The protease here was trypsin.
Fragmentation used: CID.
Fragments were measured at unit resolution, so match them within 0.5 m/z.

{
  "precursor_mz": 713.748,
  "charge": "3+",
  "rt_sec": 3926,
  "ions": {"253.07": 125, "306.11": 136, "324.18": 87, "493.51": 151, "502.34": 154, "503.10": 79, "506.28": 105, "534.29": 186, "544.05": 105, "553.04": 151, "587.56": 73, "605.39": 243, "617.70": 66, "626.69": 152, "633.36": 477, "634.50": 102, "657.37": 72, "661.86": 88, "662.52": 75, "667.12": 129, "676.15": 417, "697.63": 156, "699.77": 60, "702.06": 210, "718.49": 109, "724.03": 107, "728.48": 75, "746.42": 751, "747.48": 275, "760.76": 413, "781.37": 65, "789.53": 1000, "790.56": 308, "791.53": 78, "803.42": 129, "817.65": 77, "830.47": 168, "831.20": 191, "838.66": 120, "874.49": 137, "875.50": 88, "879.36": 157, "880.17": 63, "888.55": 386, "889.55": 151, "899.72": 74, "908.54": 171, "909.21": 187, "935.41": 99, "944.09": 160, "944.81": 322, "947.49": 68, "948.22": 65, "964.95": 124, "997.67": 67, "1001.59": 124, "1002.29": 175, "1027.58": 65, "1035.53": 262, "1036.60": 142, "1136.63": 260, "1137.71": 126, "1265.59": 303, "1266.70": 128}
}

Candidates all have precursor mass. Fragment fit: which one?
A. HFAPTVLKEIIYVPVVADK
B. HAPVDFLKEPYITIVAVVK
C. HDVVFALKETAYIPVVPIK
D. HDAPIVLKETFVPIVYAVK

Candidate D, HDAPIVLKETFVPIVYAVK. Matches (b and y ions) = 3 for A, 6 for B, 3 for C and 24 for D.

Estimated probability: 0.99
Annotation: 789.53 (y7), 746.42 (b7), 633.36 (b6 or y11²⁺), 676.15 (b12²⁺), 888.55 (y8), 790.56 (y7 13C), 1265.59 (y11), 747.48 (b7 13C), 1035.53 (y9), 1136.63 (y10), 605.39 (a6), 534.29 (b5), 908.54 (y16²⁺), 830.47 (b15²⁺), 944.09 (y17²⁺), 697.63 (y12²⁺), 502.34 (b9²⁺), 889.55 (y8 13C), 553.04 (b10²⁺), 493.51 (b9-H2O²⁺), 1036.60 (y9 13C), 874.49 (b8), 306.11 (b3-H2O), 803.42 (y14²⁺), 1266.70 (y11 13C), 1137.71 (y10 13C), 253.07 (b2), 1001.59 (y18²⁺), 506.28 (a5), 544.05 (b10-H2O²⁺), 875.50 (b8 13C), 324.18 (b3), 728.48 (b7-H2O), 899.72 (y16-H2O²⁺), 947.49 (b17²⁺)